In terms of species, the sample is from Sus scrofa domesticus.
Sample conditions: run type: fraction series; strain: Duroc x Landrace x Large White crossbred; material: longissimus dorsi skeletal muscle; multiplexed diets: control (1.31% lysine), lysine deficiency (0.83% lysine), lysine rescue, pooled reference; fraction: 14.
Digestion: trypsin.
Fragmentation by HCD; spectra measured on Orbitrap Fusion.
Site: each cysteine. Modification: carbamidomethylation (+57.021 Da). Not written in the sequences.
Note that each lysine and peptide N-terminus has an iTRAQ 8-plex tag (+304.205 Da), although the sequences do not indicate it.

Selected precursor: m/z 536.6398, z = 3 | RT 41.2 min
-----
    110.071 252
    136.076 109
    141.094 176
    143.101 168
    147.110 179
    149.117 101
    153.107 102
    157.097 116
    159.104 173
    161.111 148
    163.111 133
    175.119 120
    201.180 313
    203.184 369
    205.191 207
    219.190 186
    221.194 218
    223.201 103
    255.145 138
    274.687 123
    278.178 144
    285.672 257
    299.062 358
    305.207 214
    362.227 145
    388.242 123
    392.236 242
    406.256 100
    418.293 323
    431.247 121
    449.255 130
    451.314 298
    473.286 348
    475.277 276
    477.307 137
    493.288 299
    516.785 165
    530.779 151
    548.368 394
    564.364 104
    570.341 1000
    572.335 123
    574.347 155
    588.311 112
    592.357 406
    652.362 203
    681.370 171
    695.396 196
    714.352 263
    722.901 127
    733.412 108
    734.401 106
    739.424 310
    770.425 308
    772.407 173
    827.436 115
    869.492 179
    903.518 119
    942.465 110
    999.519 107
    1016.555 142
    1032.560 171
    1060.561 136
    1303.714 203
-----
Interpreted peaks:
- 451.314: y1
- 548.368: y2
- 274.687: y2++
- 770.425: y4
- 869.492: y5
- 1016.555: y6
- 406.256: b1
- 493.288: b2
- 592.357: b3
- 739.424: b4
- 1060.561: b7
- 475.277: b2-H2O
- 574.347: b3-H2O
- 564.364: a3
- 1032.560: a7
- 305.207: cleaved tag
Proposed sequence: TSVFVAEPK, carrying a sodium ion in place of a proton (+21.982 Da) at an undetermined site
P(correct): 90%